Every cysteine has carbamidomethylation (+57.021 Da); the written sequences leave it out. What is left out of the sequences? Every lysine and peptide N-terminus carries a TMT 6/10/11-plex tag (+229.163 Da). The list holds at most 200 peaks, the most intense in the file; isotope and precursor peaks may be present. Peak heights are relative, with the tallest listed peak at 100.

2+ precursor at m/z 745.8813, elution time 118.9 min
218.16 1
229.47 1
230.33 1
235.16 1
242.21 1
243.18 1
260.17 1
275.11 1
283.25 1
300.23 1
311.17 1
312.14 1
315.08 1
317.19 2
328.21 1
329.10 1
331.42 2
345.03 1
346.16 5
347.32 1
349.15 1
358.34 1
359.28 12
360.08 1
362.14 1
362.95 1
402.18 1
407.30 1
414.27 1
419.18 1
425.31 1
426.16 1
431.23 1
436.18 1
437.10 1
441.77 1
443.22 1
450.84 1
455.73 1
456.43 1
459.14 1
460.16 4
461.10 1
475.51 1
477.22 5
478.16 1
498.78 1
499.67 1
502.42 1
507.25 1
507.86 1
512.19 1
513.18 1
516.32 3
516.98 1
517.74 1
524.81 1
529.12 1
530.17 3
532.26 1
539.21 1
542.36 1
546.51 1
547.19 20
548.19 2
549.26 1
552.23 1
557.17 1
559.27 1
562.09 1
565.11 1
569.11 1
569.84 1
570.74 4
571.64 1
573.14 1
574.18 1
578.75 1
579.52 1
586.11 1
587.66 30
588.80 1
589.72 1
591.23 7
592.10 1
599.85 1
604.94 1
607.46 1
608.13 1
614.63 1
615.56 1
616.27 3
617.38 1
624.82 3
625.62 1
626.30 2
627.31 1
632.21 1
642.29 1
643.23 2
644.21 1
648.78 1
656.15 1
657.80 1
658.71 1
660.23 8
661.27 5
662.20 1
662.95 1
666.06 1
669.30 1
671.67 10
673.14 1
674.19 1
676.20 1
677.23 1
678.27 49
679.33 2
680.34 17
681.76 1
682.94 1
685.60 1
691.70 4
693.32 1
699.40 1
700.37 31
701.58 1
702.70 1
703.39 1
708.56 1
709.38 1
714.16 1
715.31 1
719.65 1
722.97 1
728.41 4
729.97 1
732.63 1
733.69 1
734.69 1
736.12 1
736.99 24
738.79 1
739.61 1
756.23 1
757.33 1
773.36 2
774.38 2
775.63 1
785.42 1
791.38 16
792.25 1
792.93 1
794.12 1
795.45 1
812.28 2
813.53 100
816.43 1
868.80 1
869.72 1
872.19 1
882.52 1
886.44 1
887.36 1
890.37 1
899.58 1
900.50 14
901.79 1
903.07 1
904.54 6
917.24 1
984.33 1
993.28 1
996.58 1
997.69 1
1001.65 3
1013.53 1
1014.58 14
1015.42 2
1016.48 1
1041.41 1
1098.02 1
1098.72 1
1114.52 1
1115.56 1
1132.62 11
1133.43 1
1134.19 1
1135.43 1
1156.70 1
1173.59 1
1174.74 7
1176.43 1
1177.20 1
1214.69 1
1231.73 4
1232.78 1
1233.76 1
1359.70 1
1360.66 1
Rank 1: EPMIISNCGQL
Posterior probability: 99%
Mods: only the fixed ones
Calculated monoisotopic mass: 1489.7472 Da
Share of listed intensity explained: 64%
Bonds covered: 8 of 10
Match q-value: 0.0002
Protein: Peptidyl-prolyl cis-trans isomerase (PAPYR_35, A0ABQ8UZP7)
Residues: 157-167
Taxon: Paratrimastix pyriformis
Interpreted peaks: b1 359.28 | y4-NH3 460.16 | y4-NH3 iso1 461.10 | y4 477.22 | y4 iso1 478.16 | y5 591.23 | y5 iso1 592.10 | y6-H2O 660.23 | y6 678.27 | y6 iso1 679.33 | b4 700.37 | p-H2O++ 736.99 | y7-H2O 773.36 | y7 791.38 | y7 iso1 792.25 | b5 813.53 | b6 900.50 | y8 904.54 | b7 1014.58 | b7 iso1 1015.42 | y10 1132.62 | y10 iso1 1133.43 | b8 1174.74 | b9 1231.73 | b9 iso1 1232.78

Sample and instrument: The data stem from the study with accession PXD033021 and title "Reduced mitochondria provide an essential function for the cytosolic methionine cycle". The sample was taken from Paratrimastix pyriformis. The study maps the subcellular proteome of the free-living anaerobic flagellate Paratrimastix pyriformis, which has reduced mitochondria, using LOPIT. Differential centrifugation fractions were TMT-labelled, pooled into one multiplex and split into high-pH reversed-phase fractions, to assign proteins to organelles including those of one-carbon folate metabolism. Sample details: material: cells; tmt channels: differential centrifugation subcellular fractions (LOPIT). Digestion protease: trypsin. Instrument = Orbitrap Fusion; fragmentation = CID. Low-resolution MS/MS; allow 0.5 m/z on fragment masses.